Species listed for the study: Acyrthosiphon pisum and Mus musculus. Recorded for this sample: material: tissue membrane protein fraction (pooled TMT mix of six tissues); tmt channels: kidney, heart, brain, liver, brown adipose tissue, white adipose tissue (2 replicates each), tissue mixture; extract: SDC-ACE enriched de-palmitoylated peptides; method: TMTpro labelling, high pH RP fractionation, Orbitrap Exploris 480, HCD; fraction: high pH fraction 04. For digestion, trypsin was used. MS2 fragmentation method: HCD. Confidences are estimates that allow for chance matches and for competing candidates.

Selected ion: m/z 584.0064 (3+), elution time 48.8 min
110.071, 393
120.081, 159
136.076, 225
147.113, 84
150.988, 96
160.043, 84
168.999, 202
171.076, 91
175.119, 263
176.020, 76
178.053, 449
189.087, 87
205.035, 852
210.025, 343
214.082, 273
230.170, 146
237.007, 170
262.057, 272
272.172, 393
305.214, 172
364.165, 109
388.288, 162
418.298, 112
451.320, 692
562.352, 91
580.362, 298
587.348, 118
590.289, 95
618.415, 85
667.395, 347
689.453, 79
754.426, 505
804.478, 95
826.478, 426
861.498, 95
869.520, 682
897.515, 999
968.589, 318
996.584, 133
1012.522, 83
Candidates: {"LLREVTGGAVSSEK(tmtpro)": 0.90}
Elemental formula: C69[13C]7H133N19[15N]2O25; Calculated mass: 1748.9957 Da; Precursor error: +1.0 ppm; From protein: Conserved oligomeric Golgi complex subunit 2 (Cog2, Q921L5); Location: 289-302; Protein's organism: Mus musculus; Observed mass: 1748.997 Da; Stretches of unproven order: L1-G8
Ions assigned:
110.071, 393 = ?
120.081, 159 = ?
136.076, 225 = ?
147.113, 84 = ?
150.988, 96 = ?
160.043, 84 = ?
168.999, 202 = ?
171.076, 91 = ?
175.119, 263 = ?
176.020, 76 = ?
178.053, 449 = ?
189.087, 87 = ?
205.035, 852 = ?
210.025, 343 = ?
214.082, 273 = ?
230.170, 146 = ?
237.007, 170 = ?
262.057, 272 = ?
272.172, 393 = ?
305.214, 172 = whole tag
364.165, 109 = ?
388.288, 162 = ?
418.298, 112 = ?
451.320, 692 = y1
562.352, 91 = y2-H2O
580.362, 298 = y2
587.348, 118 = ?
590.289, 95 = ?
618.415, 85 = ?
667.395, 347 = y3
689.453, 79 = ?
754.426, 505 = y4
804.478, 95 = ?
826.478, 426 = b8
861.498, 95 = ?
869.520, 682 = a9
897.515, 999 = b9
968.589, 318 = a10
996.584, 133 = b10
1012.522, 83 = ?